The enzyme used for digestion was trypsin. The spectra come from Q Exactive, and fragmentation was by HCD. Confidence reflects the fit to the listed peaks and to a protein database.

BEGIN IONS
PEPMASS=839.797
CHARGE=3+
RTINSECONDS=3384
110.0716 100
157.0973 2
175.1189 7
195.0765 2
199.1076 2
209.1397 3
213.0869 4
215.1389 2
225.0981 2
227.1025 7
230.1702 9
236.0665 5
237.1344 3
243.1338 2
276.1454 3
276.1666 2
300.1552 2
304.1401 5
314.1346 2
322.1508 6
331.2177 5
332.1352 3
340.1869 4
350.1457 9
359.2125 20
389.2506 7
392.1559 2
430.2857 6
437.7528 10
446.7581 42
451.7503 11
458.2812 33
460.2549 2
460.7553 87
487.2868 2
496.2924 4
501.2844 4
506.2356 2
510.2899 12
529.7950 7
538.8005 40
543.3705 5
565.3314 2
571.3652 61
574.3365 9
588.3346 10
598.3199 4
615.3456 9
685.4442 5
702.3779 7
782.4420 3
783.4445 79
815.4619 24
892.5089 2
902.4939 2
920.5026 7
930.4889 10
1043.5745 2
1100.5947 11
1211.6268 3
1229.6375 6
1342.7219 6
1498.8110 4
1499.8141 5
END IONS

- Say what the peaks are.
  y1 175.1189; y2 276.1666; y3 389.2506; y5 615.3456; y6 702.3779; y7 815.4619; y8 930.4889; y9 1043.5745; y10 1100.5947; y11 1229.6375; y12 1342.7219; y14 1498.8110; b1 359.2125; b2 458.2812; b3 571.3652; b5 783.4445; b6 920.5026; b6²⁺ 460.7553; b7²⁺ 510.2899; b8²⁺ 538.8005; b9²⁺ 588.3346; y5-NH3 598.3199; y11-H2O 1211.6268; b6-H2O 902.4939; b6-H2O²⁺ 451.7503; b7-H2O²⁺ 501.2844; b8-H2O²⁺ 529.7950; a1 331.2177; a2 430.2857; a3 543.3705; a6 892.5089; internal VG 157.0973; internal PE-CO 199.1076; internal HV-CO 209.1397; internal PD 213.0869; internal IT 215.1389; internal PE 227.1025; internal HV 237.1344; internal LE 243.1338; internal LEG 300.1552; internal SPE 314.1346; internal PEI 340.1869; internal PDH 350.1457; internal PDHVG 506.2356; immonium H 110.0716; intact tag 230.1702; y14 isotope 1499.8141

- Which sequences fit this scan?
  [TMT6plex]-EVLPDHVGVLEGIDLSPEITR
Certainty: 0.99

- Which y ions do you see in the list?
  y1, y2, y3, y5, y6, y7, y8, y9, y10, y11, y12 and y14.

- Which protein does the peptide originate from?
  EPM2A-interacting protein 1 (Epm2aip1, Q8VEH5), residues 132 to 152.